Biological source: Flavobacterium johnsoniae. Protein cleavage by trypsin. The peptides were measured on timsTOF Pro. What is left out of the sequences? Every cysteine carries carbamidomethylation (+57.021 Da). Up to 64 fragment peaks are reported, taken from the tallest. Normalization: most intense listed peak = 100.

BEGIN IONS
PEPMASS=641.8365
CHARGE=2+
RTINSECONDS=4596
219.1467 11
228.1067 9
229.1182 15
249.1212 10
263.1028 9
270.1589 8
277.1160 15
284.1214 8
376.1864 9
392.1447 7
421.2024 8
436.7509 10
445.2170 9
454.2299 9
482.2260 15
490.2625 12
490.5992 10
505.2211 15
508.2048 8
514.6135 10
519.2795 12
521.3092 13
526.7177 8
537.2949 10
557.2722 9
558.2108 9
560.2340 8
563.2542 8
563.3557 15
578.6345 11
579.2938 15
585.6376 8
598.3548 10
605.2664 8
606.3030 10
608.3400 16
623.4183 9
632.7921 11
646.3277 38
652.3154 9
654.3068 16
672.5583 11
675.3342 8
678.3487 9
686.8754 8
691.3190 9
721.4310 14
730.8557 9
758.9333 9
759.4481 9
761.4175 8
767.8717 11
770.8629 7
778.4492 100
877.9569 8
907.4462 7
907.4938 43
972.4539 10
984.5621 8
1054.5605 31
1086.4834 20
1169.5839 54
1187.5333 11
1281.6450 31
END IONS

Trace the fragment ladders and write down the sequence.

Precursor at m/z 641.8365 and 2+, hence neutral mass 1281.658 Da.

y series (read from the C-terminus; start 19.018, water plus a proton):
y? 521.3092: +502.2914 = residues left unassigned
y? 608.3400: +87.0308 = S
y? 721.4310: +113.0910 = L/I
y? 778.4492: +57.0182 = G
y? 907.4938: +129.0446 = E
y? 1054.5605: +147.0667 = F
y? 1169.5839: +115.0234 = D
Delta mass, final y ion to intact peptide (MH+): 113.08 = L/I

Here is the b series, read from the N-terminus and starting from a proton (1.007):
b2 229.1182: +228.1109 = a gap that fits D + L/I, or E + V, or M + P (order open)
b3 376.1864: +147.0682 = F
b? 675.3342: +299.1478 = a gap that fits L/I + W (order open)

So far the sequence reads LDFEGLS(502.2914 Da), with masses in place of the unread parts. Any L could be I.

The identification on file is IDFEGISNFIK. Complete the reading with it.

The gap of 502.2914 is NFIK, calculated 502.290.
Total: 1281.661 Da calculated, 1281.658 Da from the precursor.

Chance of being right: 0.99
Ion assignments: b2 = 229.1182, b3 = 376.1864, internal DFE = 392.1447, y4 = 521.3092, y5 = 608.3400, b6 = 675.3342, y6 = 721.4310, y7-17 = 761.4175, y7 = 778.4492, y8 = 907.4938, y9 = 1054.5605, y10 = 1169.5839